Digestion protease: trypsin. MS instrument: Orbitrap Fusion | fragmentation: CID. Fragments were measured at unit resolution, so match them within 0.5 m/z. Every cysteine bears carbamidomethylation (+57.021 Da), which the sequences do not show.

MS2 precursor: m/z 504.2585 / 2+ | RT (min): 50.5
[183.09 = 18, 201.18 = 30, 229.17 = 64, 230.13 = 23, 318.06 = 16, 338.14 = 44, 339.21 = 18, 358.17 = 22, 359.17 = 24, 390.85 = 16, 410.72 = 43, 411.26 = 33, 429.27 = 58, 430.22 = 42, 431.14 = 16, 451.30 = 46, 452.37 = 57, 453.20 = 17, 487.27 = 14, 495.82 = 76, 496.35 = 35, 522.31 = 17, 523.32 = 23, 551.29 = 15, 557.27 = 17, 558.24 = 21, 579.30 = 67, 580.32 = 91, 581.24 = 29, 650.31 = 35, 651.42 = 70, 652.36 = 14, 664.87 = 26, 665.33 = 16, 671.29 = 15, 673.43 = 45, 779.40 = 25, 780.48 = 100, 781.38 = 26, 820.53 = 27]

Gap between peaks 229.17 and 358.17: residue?
Gap 129.00: glutamate (E), residue mass 129.04.

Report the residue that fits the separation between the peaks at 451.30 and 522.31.
The step is 71.01; alanine (A) has residue mass 71.04 and matches it.

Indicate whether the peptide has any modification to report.
The answer is no.

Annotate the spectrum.
338.14,y2 +YR
451.30,y3 +L
522.31,y4 +A
579.30,y5 +G
650.31,y6 +A
779.40,y7 +E
229.17,b2 +LD
358.17,b3 +E
429.27,b4 +A
557.27,b6 +GA
201.18,a2

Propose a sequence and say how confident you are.
LDEAGALYR - almost certain, 99%

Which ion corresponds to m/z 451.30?
The peak at m/z 451.30 comes from y3, that is, the last 3 residues (LYR), charge 1+.

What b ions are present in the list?
b2, b3, b4 and b6.

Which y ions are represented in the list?
y2, y3, y4, y5, y6 and y7.

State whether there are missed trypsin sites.
Missed sites: 0.